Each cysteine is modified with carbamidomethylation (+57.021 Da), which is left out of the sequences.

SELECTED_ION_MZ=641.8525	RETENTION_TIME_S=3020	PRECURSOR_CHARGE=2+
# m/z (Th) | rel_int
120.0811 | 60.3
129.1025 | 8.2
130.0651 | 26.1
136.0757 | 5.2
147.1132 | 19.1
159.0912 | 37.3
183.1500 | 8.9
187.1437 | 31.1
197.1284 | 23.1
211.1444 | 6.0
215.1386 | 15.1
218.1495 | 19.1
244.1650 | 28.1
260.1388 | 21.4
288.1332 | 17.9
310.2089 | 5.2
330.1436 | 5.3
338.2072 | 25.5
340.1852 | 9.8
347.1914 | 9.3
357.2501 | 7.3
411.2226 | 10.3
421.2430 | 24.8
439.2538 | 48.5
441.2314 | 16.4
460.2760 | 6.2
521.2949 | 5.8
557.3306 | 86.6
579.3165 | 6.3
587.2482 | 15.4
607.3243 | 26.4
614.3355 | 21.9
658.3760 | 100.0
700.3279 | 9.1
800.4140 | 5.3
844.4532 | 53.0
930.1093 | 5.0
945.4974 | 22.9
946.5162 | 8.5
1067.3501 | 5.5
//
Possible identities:
1. [-17.0265]-QLLTWTPLEAK (90%)
Modifications: cyclisation to pyroglutamate on the N-terminus; Elemental formula: C61H95N13O17; Monoisotopic mass: 1281.6969 Da; Precursor error: -5.0 ppm; Share of listed intensity explained: 75%; Bonds covered: 8 of 10; Organism: Homo sapiens; Neutral mass: 1281.690 Da
Fragment matches:
ion	m/z
y1	147.1132
y2	218.1495
y3	347.1914
y4	460.2760
y5	557.3306
y6	658.3760
y7	844.4532
y8	945.4974
b3	338.2072
b4	439.2538
y1-H2O	129.1025
b4-H2O	421.2430
b5-H2O	607.3243
a2	197.1284
a3	310.2089
internal-PL-CO	183.1500
internal-LT-CO	187.1437
internal-PL	211.1444
internal-LT	215.1386
internal-TW-CO	260.1388
internal-TW	288.1332
internal-PLE	340.1852
internal-PLEA	411.2226
internal-TPLE	441.2314
imm. W	159.0912

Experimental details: Species: Homo sapiens. Conditions of this sample: run type: fraction series; strain: Hep3B; material: cells; health: hepatocellular carcinoma; method: Q Exactive, data-dependent LC-MS/MS; fraction: fraction 15. The fragments were produced by HCD.